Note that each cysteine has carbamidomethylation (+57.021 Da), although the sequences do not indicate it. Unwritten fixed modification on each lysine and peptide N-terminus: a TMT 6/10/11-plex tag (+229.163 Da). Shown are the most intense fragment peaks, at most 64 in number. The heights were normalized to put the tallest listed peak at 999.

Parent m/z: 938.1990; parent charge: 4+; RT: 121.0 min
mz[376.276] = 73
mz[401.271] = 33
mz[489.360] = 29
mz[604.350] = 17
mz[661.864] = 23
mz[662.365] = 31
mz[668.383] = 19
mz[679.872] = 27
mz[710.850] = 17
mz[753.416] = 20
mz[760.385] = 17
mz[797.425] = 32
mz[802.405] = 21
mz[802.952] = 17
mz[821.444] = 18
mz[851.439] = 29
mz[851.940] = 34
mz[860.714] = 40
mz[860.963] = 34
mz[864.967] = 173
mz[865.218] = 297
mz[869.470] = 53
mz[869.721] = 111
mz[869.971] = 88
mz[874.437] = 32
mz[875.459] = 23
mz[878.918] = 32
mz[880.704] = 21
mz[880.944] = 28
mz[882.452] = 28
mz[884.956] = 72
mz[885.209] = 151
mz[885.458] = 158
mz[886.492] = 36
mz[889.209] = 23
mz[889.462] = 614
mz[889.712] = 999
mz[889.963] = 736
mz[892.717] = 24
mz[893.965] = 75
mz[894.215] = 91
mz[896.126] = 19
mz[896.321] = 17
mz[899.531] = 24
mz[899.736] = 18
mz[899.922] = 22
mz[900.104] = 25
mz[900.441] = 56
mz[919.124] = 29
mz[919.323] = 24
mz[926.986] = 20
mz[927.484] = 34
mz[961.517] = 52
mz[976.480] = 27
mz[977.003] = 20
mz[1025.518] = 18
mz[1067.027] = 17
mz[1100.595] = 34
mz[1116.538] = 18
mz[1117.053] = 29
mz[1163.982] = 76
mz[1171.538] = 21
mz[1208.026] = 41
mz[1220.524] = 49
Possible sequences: {"IRFHQNLS(+79.97)DVT(+79.97)VT(+79.97)EEEKLDEYEK": 0.80}
Fragment matches:
y(10)²⁺	885.46
y(1)	376.28
b(12)-H3PO4²⁺ isotope	851.94
y(11)-H3PO4²⁺ isotope	927.48
y(4)	797.43
b(9)-H3PO4²⁺ isotope	662.37
b(12)-H3PO4²⁺	851.44
b(9)-H3PO4²⁺	661.86
y(11)-H3PO4²⁺	926.99
y(3)	668.38
y(13)-H3PO4²⁺	1067.03
b(8)-H3PO4²⁺	604.35
b(10)²⁺	760.39
b(9)²⁺	710.85

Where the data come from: Sample from Plasmodium falciparum 3D7. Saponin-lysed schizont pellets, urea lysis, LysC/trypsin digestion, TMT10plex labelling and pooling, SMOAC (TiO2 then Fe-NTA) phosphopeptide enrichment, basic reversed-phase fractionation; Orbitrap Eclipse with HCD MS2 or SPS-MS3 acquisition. Recorded for this sample: strain: 3D7 DiCre PP7-HA:loxP; material: schizonts (saponin-lysed parasite pellet); medium: RPMI 1640 with Albumax II in human erythrocytes; extract: SMOAC phosphopeptide enrichment, basic reversed-phase fractionation; tmt channels: vehicle (DMSO) vs rapamycin-induced PP7 disruption, 5 each; fraction: fraction 4. Protease for the digest: trypsin. Spectra from Orbitrap Eclipse, fragmentation method CID.